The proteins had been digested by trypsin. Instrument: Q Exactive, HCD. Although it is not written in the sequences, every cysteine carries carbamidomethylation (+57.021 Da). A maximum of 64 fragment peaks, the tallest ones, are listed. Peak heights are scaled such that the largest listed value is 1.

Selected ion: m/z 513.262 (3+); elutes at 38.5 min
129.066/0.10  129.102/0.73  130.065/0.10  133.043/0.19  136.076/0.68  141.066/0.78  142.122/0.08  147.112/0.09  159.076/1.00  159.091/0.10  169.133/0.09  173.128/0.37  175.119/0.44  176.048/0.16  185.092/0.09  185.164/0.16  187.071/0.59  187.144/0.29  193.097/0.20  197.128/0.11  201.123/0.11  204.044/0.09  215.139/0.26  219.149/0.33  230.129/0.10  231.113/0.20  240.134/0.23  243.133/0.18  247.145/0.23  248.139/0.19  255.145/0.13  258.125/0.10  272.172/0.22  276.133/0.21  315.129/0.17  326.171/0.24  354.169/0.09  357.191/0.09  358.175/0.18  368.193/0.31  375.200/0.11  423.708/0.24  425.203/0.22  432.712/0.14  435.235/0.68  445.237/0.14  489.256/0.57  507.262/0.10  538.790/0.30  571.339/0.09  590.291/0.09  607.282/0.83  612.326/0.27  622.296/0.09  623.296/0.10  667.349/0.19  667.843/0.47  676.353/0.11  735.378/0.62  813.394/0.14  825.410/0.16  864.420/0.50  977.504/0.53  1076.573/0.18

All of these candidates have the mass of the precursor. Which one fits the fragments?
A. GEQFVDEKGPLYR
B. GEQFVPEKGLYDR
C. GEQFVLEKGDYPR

Pick C, GEQFVLEKGDYPR.

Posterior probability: 99%
Identified fragments: 136.076 Y immonium; 159.076 a2; 175.119 y1; 187.071 b2; 215.139 int LE-CO; 219.149 int FV-CO; 243.133 int LE; 247.145 int FV; 248.139 int QF-CO; 255.145 y2-NH3; 272.172 y2; 276.133 int QF; 315.129 b3; 368.193 y6^2+; 375.200 int QFV; 423.708 y7-H2O^2+; 432.712 y7^2+; 435.235 y3; 489.256 y8^2+; 538.790 y9^2+; 607.282 y5; 612.326 y10^2+; 667.349 y11-H2O^2+; 667.843 y11-NH3^2+; 676.353 y11^2+; 735.378 y6; 864.420 y7; 977.504 y8; 1076.573 y9